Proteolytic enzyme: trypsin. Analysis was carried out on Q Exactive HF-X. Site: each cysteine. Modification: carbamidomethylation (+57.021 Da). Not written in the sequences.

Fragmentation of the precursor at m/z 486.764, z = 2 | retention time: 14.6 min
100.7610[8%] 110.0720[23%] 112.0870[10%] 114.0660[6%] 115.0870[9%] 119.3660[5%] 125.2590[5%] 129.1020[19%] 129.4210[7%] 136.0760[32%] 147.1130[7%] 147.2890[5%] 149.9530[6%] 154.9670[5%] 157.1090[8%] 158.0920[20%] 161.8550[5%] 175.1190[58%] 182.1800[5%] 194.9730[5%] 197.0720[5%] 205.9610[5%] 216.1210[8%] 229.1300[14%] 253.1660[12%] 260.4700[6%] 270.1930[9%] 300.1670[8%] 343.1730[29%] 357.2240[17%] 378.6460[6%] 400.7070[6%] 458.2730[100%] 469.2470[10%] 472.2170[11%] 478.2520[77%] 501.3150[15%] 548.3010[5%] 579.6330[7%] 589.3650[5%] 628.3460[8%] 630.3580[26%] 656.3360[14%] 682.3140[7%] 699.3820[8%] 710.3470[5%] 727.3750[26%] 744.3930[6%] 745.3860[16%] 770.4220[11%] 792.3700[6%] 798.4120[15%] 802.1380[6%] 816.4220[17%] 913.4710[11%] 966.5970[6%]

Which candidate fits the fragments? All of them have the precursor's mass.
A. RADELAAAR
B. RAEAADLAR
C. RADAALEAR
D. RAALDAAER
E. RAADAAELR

(A)
Matches (b and y ions) = 10 for A, 5 for B, 7 for C, 4 for D and 5 for E.

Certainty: almost certain, 99%
Identified fragments: 175.12 (y1) | 501.32 (y5) | 630.36 (y6) | 745.39 (y7) | 816.42 (y8) | 343.17 (b3) | 472.22 (b4) | 656.34 (b6) | 727.38 (b7) | 798.41 (b8) | 157.11 (y1-18) | 158.09 (y1-17) | 229.13 (y2-17) | 300.17 (y3-17) | 710.35 (b7-17) | 628.35 (a6) | 699.38 (a7) | 770.42 (a8) | 478.25 (parent-17^2) | 112.09 (imm R-17)